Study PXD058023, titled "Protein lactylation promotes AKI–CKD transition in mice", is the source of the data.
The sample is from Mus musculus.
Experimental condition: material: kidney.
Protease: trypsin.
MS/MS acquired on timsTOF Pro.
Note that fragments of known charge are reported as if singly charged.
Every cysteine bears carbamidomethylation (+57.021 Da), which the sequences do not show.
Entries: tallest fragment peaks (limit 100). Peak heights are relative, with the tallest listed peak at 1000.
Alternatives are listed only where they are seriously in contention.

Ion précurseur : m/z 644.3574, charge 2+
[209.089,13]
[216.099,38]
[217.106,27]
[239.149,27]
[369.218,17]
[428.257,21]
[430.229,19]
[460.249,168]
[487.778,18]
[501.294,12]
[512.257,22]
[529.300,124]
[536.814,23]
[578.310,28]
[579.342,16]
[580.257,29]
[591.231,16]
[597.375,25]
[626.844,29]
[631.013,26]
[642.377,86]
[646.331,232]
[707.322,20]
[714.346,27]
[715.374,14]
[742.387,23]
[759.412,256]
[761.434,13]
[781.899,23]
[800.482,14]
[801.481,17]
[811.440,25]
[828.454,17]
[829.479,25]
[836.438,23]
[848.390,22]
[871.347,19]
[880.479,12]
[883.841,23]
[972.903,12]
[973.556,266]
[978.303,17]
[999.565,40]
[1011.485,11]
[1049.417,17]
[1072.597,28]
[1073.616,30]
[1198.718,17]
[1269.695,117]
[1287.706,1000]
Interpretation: TNVK(+86.04)LWGIDR
Certainty: 0.90
Next best: none
Modified residues: hydroxyisobutyrylation on K4 | Calculated mass: 1286.6983 Da | Error: +1.5 ppm | Explained intensity: 73% | Backbone bonds with an ion: 5 of 9 | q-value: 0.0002 | Protein: cAMP-dependent protein kinase type I-alpha regulatory subunit (Prkar1a, Q9DBC7) | Location: 219-228 | Precursor neutral mass: 1286.700 Da
Fragment matches: 216.099 (b_2) | 460.249 (y_4) | 529.300 (b_4) | 536.814 (y_8²⁺) | 642.377 (b_5) | 646.331 (y_5) | 742.387 (y_6-NH3) | 759.412 (y_6) | 811.440 (b_6-NH3) | 828.454 (b_6) | 973.556 (y_7) | 1072.597 (y_8) | 1287.706 (precursor)